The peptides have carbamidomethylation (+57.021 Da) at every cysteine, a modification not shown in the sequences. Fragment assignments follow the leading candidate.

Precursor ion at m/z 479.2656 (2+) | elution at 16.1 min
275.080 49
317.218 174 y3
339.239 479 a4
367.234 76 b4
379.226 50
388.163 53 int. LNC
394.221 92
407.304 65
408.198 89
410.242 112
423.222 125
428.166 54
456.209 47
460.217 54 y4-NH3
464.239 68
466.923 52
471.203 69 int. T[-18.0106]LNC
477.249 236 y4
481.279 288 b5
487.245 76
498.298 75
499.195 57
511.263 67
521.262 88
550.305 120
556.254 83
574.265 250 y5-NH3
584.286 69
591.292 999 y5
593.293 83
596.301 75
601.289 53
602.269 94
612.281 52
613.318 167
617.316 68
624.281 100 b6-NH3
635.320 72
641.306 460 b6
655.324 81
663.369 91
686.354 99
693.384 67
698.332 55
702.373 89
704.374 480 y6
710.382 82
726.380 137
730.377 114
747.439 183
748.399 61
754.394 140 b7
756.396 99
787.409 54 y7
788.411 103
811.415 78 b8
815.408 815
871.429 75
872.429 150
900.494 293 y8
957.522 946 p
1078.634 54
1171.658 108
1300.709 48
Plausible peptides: {"GLT[-18.0106]LNCLGK": 0.90}
Chemical formula: C41H72N12O12S
Calculated mass: 956.5113 Da
Bonds covered: 8 of 8
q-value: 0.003
Taxon: Mus musculus
Order taken from the database: none

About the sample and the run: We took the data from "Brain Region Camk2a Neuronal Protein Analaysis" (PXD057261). The sample under study is from Mus musculus. Digestion protease: trypsin. Acquisition was done on timsTOF Pro.